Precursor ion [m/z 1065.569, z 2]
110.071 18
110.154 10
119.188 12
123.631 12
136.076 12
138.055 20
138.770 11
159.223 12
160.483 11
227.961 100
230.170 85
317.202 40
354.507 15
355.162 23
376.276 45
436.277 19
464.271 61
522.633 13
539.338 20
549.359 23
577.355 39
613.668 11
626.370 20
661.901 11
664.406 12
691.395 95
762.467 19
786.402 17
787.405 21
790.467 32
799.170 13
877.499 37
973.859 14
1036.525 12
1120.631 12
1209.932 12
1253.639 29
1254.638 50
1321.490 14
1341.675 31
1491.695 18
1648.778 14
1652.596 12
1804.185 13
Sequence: [+229.1629]-SFINVSPEQIC[+57.0215]SYK[+229.1629]
ID confidence: firm, 99%
Close rivals: none
Modifications: a TMT 6/10/11-plex tag on the N-terminus, carbamidomethylation on C11 and a TMT 6/10/11-plex tag on K14 | Monoisotopic mass: 2129.1233 Da | Explained intensity: 55% | Measured neutral mass: 2129.123 Da | Residues whose order the peaks leave open: P7-I10
Fragment assignments:
y1	376.276
y2	539.338
y3	626.370
y4	786.402
y8	1253.639
b1	317.202
b2	464.271
b3	577.355
b4	691.395
b5	790.467
b6	877.499
a2	436.277
a3	549.359
a5	762.467
internal-PEQ	355.162
Y immonium	136.076
cleaved tag	230.170

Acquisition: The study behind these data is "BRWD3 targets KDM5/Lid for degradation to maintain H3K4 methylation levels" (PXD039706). The sample was prepared from Drosophila melanogaster. Sample conditions: material: embryos; time: 18-24 h after egg laying; extract: anti-HA immunoprecipitation; mixed conditions: BRWD3-HA IP and Oregon-R control IP, 3 replicates each. Cleaved with trypsin. The instrument was Orbitrap Fusion, and the fragmentation method was HCD.